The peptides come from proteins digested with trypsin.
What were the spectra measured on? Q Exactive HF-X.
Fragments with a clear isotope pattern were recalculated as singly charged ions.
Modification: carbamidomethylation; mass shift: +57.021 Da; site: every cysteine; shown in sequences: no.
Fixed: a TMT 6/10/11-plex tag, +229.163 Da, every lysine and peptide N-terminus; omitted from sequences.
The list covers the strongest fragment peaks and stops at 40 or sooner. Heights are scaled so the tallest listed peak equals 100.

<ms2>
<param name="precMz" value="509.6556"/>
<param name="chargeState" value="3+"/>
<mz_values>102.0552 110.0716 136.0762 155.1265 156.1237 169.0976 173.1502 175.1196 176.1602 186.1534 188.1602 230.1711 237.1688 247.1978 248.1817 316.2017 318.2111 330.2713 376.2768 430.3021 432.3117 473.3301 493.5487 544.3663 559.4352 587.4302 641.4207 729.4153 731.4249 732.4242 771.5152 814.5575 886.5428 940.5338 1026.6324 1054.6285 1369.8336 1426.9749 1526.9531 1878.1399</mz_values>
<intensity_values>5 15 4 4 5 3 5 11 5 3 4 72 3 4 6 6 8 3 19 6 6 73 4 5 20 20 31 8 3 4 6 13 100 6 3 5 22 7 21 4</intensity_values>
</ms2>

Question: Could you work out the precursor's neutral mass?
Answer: First m/z − 1.00728, then × 3: 1525.945 Da.

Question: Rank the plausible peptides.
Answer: KPSDPAPK - almost certain, 99%

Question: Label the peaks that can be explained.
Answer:
internal-PA 169.0976
intact tag 230.1711
y2^2 237.1688
y1 376.2768
y2 473.3301
y3 544.3663
a1 559.4352
b1 587.4302
y4 641.4207
b3 771.5152
b4 886.5428
y7 940.5338
a6 1026.6324
b6 1054.6285
precursor 1526.9531

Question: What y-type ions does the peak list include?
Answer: y1, y2, y3, y4 and y7.